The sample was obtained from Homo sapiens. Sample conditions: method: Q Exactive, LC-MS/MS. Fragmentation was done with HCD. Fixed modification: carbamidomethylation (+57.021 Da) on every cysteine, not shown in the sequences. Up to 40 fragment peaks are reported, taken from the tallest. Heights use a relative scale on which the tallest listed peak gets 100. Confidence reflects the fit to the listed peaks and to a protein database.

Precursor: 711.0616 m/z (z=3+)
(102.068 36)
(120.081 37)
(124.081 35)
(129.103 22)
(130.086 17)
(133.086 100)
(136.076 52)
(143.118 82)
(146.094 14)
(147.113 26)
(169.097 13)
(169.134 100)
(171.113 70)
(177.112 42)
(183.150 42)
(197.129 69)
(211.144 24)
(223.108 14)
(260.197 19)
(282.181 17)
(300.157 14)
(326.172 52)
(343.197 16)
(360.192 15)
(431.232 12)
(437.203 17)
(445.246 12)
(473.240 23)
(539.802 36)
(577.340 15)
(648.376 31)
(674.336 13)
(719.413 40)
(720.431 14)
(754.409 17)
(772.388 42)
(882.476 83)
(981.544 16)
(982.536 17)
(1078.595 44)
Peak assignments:
* 120.081 = immonium F
* 129.103 = y1-H2O+
* 130.086 = y1-NH3+
* 136.076 = immonium Y
* 143.118 = a2+
* 147.113 = y1+
* 169.097 = AP internal
* 169.134 = PV-CO internal
* 171.113 = b2+
* 183.150 = PI-CO internal
* 197.129 = PV internal
* 211.144 = PI internal
* 260.197 = y2+
* 282.181 = PIA internal
* 300.157 = b3+
* 326.172 = VEP internal
* 360.192 = PVY internal
* 431.232 = APVY internal
* 473.240 = PIDF internal
* 539.802 = y10++
* 577.340 = y5+
* 648.376 = y6+
* 719.413 = y7+
* 772.388 = b7+
* 882.476 = y8+
* 981.544 = y9+
* 1078.595 = y10+
Candidate peptides:
  AVEPIDFPIAPVYAASMVLK	fairly confident
Modifications: none | Calculated monoisotopic mass: 2130.1435 Da | Precursor mass error: +9.1 ppm | Share of listed intensity explained: 74% | Bond coverage: 11 of 19 | From protein: Acetyl-CoA acetyltransferase, mitochondrial (ACAT1, P24752) | Location: 319-338 | Protein's organism: Homo sapiens